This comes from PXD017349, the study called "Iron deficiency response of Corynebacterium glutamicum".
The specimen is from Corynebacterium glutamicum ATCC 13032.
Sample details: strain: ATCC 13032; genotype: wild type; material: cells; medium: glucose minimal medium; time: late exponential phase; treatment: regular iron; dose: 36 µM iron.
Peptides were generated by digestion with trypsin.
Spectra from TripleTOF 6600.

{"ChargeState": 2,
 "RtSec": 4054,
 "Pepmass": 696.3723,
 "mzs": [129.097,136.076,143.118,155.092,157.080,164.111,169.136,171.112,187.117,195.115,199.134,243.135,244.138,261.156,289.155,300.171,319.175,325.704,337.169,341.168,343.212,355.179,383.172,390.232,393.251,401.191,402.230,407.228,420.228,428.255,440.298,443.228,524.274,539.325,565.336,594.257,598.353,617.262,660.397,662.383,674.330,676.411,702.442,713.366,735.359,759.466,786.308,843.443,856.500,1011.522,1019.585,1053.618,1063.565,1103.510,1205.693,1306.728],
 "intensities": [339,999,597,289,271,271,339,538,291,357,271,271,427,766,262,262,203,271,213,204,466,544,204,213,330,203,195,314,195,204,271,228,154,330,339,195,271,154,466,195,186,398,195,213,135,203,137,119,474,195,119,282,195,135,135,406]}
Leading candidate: GISDYPVTGLELK
ID confidence: good
Precursor error: -3.1 ppm | Intensity explained: 18% | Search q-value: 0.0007 | Source protein: phosphoserine phosphatase (Cgl2522, Q8NMP4) | Position in protein: 56-68 | Organism: Corynebacterium glutamicum | Precursor neutral mass: 1390.730 Da | Stretches of unproven order: G1-I2, S3-D4, Y5-P6, T8-K13
Ion assignments: 660.397 -> y6; 759.466 -> y7; 1019.585 -> y9; 171.112 -> b2; 143.118 -> a2; 136.076 -> imm(Y)